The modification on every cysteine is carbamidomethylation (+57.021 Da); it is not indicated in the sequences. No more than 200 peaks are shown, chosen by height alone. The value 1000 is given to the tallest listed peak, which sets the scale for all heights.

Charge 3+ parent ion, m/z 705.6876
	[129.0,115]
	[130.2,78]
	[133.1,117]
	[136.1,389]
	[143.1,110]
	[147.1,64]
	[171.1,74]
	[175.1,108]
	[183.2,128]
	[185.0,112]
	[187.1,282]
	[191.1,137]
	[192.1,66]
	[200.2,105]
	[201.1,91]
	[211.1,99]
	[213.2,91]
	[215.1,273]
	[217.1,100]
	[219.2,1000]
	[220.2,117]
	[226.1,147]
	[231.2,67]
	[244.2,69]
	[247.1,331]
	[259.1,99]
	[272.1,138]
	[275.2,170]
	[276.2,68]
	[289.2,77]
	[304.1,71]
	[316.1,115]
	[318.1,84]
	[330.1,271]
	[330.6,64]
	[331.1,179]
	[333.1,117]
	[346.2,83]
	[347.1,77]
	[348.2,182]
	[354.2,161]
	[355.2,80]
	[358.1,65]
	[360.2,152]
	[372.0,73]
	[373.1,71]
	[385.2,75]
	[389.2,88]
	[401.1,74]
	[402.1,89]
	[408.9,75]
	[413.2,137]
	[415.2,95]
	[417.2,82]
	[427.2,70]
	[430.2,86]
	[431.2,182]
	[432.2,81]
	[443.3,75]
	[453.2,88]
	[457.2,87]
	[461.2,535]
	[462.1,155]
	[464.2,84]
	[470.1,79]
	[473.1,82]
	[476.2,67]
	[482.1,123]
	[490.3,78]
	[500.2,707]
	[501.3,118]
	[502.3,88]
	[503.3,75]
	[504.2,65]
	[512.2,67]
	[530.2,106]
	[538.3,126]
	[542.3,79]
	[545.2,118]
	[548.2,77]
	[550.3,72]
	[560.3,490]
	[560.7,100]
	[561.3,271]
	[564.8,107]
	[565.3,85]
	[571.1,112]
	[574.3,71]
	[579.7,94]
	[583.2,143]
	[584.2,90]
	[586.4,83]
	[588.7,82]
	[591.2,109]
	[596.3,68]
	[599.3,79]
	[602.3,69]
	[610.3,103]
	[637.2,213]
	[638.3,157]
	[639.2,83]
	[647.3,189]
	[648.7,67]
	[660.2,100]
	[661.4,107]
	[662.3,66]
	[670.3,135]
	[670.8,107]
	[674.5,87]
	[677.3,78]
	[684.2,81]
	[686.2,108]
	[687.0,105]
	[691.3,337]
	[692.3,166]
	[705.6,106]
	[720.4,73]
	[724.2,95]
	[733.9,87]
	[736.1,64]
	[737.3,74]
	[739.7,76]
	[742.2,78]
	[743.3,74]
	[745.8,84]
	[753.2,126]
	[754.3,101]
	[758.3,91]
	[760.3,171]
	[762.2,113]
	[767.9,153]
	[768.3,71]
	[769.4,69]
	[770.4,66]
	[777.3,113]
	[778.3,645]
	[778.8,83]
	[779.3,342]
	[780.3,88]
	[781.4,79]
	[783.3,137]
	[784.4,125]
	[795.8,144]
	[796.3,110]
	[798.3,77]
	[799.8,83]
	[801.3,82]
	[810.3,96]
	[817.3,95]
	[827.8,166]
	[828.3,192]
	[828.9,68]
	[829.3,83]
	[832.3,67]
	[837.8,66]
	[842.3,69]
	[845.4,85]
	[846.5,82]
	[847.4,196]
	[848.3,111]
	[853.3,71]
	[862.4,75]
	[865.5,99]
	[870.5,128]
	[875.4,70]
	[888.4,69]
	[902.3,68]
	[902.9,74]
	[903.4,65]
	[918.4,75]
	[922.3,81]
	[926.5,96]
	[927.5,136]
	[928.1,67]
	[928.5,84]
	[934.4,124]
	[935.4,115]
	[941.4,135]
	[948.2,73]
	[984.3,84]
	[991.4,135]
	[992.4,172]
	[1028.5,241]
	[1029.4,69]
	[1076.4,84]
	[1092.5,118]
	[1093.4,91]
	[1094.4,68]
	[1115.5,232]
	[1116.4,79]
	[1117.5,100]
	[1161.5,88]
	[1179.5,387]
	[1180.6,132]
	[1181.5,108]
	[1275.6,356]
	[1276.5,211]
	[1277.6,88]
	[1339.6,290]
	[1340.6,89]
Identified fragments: 147.1 = y1+ +K; 275.2 = y2+ +K; 500.2 = y4+ +PQ; 647.3 = y5+ +M[Oxidation]; 760.3 = y6+ +I; 847.4 = y7+ +S; 934.4 = y8+ +S; 991.4 = y9+ +G; 1092.5 = y10+ +T; 1179.5 = y11+ +S; 1339.6 = y12+ +C; 670.3 = y12++; 777.3 = y14++ +DV; 827.8 = y15++ +T; 247.1 = b2+ +FV; 348.2 = b3+ +T; 461.2 = b4+ +L; 677.3 = b6+ +TD; 591.2 = b11++; 385.2 = y3-H2O+; 330.1 = b3-H2O+; 443.3 = b4-H2O+; 758.3 = b7-H2O+; 918.4 = b8-H2O+; 219.2 = a2+; 462.1 = b4+ isotope; 501.3 = y4+ isotope; 848.3 = y7+ isotope; 1093.4 = y10+ isotope; 1180.6 = y11+ isotope; 1340.6 = y12+ isotope
Top candidate: FVTLTDVCSTGSSIM[Oxidation]PQKK
Estimated probability: 0.99
Modified residues: oxidation on M15; Theoretical neutral mass: 2114.0388 Da; Precursor error: +1.0 ppm; Protein: Argininosuccinate lyase (argH, Q118A3); Protein positions: 269-287; Taxon: Trichodesmium erythraeum; Measured neutral mass: 2114.041 Da

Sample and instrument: The sample originates from Trichodesmium erythraeum IMS101. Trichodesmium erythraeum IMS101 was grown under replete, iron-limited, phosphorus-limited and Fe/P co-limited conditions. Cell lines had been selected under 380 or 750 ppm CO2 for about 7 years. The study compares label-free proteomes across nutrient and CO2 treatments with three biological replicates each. Sample details: strain: IMS101. Cleavage enzyme: trypsin. Acquisition was done on Orbitrap Fusion. Low-resolution MS/MS; allow 0.5 m/z on fragment masses.